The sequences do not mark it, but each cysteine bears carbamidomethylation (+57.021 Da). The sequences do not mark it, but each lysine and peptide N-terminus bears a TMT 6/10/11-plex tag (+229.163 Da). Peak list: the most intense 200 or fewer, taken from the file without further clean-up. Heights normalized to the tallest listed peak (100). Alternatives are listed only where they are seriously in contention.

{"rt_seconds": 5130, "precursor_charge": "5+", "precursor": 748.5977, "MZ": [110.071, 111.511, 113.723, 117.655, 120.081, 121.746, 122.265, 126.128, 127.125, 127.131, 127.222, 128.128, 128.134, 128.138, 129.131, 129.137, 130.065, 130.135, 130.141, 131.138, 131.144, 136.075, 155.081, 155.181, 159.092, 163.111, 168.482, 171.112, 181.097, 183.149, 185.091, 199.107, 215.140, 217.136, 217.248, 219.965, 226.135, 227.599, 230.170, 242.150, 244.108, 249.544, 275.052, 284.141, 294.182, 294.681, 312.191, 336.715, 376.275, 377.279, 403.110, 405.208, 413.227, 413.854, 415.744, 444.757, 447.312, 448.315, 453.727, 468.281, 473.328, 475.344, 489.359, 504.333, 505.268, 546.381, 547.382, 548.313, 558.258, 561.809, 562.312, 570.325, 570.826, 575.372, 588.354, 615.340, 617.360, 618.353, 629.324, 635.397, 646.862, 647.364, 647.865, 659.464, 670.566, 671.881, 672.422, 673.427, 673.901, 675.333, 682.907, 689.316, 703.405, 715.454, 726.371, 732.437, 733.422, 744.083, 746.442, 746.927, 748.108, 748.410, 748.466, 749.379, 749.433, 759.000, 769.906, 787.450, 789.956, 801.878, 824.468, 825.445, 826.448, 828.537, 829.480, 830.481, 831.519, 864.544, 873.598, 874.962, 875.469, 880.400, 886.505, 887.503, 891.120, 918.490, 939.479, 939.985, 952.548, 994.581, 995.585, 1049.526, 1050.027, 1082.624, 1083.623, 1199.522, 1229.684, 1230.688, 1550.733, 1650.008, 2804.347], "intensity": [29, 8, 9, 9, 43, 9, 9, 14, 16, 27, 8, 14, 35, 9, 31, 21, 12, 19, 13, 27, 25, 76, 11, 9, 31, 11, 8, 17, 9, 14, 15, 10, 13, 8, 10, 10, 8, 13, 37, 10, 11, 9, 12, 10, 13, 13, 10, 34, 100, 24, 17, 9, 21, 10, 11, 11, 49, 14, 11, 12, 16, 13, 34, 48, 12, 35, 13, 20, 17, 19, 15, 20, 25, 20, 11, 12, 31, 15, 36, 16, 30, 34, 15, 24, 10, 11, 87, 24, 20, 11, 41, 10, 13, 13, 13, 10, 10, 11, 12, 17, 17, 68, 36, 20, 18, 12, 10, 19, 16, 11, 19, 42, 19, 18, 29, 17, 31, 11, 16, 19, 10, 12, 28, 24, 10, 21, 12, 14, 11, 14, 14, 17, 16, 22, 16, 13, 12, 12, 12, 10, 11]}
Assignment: DFHPVPSIIGINNDEYGWILPTIMDPAQK
Certainty: 99%
Not ruled out: none close
Molecular formula: C167[13C]8H266N38[15N]2O48S
Error: -0.3 ppm
Bonds covered: 19 of 28
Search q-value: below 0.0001
Precursor neutral mass: 3737.952 Da
Peaks accounted for:
376.275  y1
504.333  y2
575.372  y3
672.422  y4
336.715  y4²⁺
787.450  y5
918.490  y6
1229.684  y9
615.340  y9²⁺
671.881  y10²⁺
629.324  b3
726.371  b4
825.445  b5
413.227  b5²⁺
505.268  b7²⁺
561.809  b8²⁺
618.353  b9²⁺
646.862  b10²⁺
703.405  b11²⁺
874.962  b14²⁺
939.479  b15²⁺
1049.526  b17²⁺
171.112  internal-IG
181.097  internal-PT-H2O
185.091  internal-PS
199.107  internal-PT
215.140  internal-TI
244.108  internal-GW
294.182  internal-PVP
312.191  internal-LPT
468.281  internal-PSIIG
558.258  internal-PTIMD
110.071  immonium H
120.081  immonium F
136.075  immonium Y
159.092  immonium W
230.170  intact tag
126.128  reporter ion
127.125  reporter ion
127.131  reporter ion
128.128  reporter ion
128.134  reporter ion
128.138  reporter ion
129.131  reporter ion
129.137  reporter ion
130.135  reporter ion
130.141  reporter ion
131.138  reporter ion
131.144  reporter ion
377.279  y1 13C
562.312  b8²⁺ 13C
647.364  b10²⁺ 13C
647.865  b10²⁺ 13C2
673.427  y4 13C
826.448  b5 13C
875.469  b14²⁺ 13C
939.985  b15²⁺ 13C
1050.027  b17²⁺ 13C
1230.688  y9 13C

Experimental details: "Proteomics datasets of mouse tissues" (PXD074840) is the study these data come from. The sample originates from Mus musculus. Protease: trypsin. The instrument in this experiment was Orbitrap Exploris 240; ions were fragmented by HCD.